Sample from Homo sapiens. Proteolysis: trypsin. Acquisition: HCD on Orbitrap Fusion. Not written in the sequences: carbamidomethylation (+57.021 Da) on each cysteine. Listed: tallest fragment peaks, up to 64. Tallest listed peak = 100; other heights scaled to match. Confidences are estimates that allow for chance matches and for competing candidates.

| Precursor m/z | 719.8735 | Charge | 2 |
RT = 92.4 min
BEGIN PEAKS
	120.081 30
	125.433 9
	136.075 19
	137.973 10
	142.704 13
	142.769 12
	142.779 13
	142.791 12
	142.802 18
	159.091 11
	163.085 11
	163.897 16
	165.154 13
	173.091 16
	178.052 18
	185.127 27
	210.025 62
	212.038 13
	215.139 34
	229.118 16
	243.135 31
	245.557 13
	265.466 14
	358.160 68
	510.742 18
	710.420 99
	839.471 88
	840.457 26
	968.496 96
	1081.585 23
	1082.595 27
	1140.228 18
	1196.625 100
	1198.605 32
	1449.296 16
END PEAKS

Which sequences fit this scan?
IEDLEEGQQVIR[Label:13C(6)15N(4)]
Probability: 99%

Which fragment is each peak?
y1	185.13
a2	215.14
internal-DL	229.12
b2	243.14
b3	358.16
y6	710.42
y7	839.47
y8	968.50
y9	1081.59
y9 13C	1082.60
y10	1196.63

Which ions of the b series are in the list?
b2 and b3.